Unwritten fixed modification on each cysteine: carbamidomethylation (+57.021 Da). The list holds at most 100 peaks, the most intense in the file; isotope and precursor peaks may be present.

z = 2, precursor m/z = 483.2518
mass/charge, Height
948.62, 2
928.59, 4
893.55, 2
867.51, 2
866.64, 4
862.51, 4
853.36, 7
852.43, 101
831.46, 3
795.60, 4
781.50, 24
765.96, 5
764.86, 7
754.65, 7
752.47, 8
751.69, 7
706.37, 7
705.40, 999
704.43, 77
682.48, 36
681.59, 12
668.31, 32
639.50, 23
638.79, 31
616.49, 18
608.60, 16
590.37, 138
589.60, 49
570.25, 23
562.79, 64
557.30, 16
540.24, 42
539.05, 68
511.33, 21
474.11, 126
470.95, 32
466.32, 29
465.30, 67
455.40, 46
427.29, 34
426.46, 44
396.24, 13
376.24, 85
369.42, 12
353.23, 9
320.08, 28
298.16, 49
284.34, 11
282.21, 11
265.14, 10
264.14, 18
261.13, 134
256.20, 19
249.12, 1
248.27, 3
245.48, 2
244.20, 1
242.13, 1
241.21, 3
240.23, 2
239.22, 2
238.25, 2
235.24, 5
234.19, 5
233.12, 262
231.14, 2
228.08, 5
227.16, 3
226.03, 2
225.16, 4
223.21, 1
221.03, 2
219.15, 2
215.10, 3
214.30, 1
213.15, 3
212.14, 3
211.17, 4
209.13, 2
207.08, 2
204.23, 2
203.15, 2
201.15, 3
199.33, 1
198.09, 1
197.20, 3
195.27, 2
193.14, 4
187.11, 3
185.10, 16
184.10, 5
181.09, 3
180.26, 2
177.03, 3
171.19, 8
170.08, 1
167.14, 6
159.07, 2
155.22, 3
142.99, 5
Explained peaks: 298.16 y2 | 427.29 y3 | 590.37 y4 | 705.40 y5 | 852.43 y6 | 261.13 b2 | 376.24 b3 | 668.31 b5 | 781.50 b6 | 233.12 a2 | 511.33 a4 | 474.11 parent-18^2+ | 706.37 y5 iso1 | 853.36 y6 iso1
Likeliest peptide: LFDYEIR(+10) - 99%
Modified residues: a heavy SILAC label on R7
Chemical formula: C39[13C]6H66N6[15N]4O13
Theoretical neutral mass: 964.4894 Da
Precursor error: -0.3 ppm
Organism: Staphylococcus aureus

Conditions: Organism(s): Staphylococcus aureus subsp. aureus str. Newman. Sample details: strain: Newman; material: cells; medium: chemically defined medium without methionine; treatment: methionine addition after methionine deprivation; dose: 10 mM methionine. Peptides were generated by digestion with trypsin. MS2 resolution: low (0.5 m/z tolerance).